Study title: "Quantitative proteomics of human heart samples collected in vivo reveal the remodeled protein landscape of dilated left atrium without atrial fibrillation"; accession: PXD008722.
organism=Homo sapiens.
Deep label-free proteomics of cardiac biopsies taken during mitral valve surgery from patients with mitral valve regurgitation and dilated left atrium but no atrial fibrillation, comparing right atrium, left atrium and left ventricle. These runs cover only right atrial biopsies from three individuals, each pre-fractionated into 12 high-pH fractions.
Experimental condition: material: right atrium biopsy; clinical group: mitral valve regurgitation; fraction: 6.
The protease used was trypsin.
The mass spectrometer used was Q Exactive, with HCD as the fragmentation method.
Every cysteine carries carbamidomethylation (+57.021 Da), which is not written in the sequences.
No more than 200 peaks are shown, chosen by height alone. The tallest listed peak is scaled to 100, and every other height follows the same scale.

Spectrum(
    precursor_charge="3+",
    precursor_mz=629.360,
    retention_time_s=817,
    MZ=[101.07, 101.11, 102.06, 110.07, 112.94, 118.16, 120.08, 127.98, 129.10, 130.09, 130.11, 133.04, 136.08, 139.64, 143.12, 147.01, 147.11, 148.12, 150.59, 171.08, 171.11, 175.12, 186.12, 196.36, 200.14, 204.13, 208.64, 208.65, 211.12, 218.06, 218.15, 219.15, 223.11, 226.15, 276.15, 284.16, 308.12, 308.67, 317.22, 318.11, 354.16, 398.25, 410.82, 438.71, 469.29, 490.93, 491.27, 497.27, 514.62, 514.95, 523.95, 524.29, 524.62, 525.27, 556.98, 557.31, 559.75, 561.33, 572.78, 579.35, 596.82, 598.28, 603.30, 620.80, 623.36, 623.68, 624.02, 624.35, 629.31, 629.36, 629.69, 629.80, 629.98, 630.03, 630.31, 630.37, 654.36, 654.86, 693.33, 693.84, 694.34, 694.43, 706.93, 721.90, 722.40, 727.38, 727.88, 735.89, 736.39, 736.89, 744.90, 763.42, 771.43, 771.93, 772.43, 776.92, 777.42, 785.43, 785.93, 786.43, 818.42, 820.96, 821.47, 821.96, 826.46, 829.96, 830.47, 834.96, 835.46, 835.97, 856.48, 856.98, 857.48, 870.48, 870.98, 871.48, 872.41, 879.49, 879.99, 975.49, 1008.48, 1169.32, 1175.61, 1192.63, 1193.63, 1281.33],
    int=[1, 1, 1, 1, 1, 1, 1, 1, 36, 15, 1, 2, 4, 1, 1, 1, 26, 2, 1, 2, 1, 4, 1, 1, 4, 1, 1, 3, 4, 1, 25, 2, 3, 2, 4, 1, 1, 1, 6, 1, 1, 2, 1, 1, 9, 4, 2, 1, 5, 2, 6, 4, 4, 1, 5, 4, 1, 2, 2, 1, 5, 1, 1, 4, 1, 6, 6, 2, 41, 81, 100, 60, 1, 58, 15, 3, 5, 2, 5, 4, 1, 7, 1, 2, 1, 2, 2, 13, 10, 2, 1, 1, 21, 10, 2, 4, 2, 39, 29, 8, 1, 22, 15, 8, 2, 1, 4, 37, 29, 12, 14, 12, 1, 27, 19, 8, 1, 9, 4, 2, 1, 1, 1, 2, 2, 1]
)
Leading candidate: ARAVAPKPSSRGEYVVAK
Probability correct: 99%
Formula: C83H140N26O24
Monoisotopic mass: 1885.0534 Da
Share of listed intensity explained: 70%
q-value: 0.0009
Neutral mass: 1885.058 Da
Residues the ladder does not order: A1-R2, A3-V4, P6-K7, P8-R11, G12-E13
Interpreted peaks: 147.11 (y1); 218.15 (y2); 317.22 (y3); 208.65 (y4^2); 579.35 (y5); 1192.63 (y11); 596.82 (y11^2); 744.90 (y14^2); 829.96 (y16^2); 398.25 (b4); 469.29 (b5); 694.43 (b7); 561.33 (b11^2); 654.36 (b13^2); 735.89 (b14^2); 785.43 (b15^2); 834.96 (b16^2); 870.48 (b17^2); 129.10 (y1-18); 130.09 (y1-17); 200.14 (y2-18); 1175.61 (y11-17); 820.96 (y16-18^2); 211.12 (b2-17); 727.38 (b14-17^2); 776.92 (b15-17^2); 826.46 (b16-17^2); 623.36 (parent-18^3); 623.68 (parent-17^3); 629.36 (parent^3); 143.12 (internal AV-28); 171.11 (internal AV); 226.15 (internal PK); 497.27 (internal PKPSS); 101.11 (Imm-K); 102.06 (Imm-E); 136.08 (Imm-Y); 130.11 (y1-18 M+1); 148.12 (y1 M+1); 219.15 (y2 M+1); 624.02 (parent-17^3 M+1); 624.35 (parent-17^3 M+2); 629.69 (parent^3 M+1); 630.03 (parent^3 M+2); 654.86 (b13^2 M+1); 727.88 (b14-17^2 M+1); 736.39 (b14^2 M+1); 736.89 (b14^2 M+2); 777.42 (b15-17^2 M+1); 785.93 (b15^2 M+1); 786.43 (b15^2 M+2); 821.47 (y16-18^2 M+1); 821.96 (y16-18^2 M+2); 835.46 (b16^2 M+1); 835.97 (b16^2 M+2); 870.98 (b17^2 M+1); 871.48 (b17^2 M+2); 1193.63 (y11 M+1)